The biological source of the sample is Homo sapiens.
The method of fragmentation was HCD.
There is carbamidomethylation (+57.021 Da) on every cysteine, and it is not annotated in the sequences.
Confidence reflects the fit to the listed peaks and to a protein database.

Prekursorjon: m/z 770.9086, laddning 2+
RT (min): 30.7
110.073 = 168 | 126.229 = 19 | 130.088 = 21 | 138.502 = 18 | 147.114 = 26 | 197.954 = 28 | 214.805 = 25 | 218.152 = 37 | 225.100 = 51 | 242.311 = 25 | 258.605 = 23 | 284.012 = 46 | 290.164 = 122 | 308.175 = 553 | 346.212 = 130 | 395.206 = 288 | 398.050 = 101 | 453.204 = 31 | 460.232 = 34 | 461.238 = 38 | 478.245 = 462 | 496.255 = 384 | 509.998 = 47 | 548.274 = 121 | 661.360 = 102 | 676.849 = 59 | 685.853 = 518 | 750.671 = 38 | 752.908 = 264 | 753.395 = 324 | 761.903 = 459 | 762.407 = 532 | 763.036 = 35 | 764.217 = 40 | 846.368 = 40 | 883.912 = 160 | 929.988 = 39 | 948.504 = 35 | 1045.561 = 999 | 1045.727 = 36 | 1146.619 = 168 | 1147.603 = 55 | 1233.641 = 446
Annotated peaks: y1 +K = 147.114 | y2 +A = 218.152 | y3 +Q = 346.212 | y4 +D = 461.238 | y5 +S = 548.274 | y6 +L = 661.360 | y9 +STV = 948.504 | y10 +P = 1045.561 | y11 +T = 1146.619 | y12 +S = 1233.641 | y13^2 +H = 685.853 | b3 +GIH = 308.175 | b4 +S = 395.206 | b5 +T = 496.255 | y1-17 = 130.088 | y13-18^2 = 676.849 | b3-18 = 290.164 | b5-18 = 478.245 | parent-18^2 = 761.903 | parent-17^2 = 762.407 | int. HS = 225.100 | Imm-H = 110.073
Rank 1: GIHSTPSTVLSDQAK
Probability: 98%
Elemental formula: C65H109N19O24
Source protein: Kelch-like protein 22 (KLHL22, Q53GT1)
Organism: Homo sapiens
Measured neutral mass: 1539.803 Da
Residues whose order the peaks leave open: G1-I2, S7-V9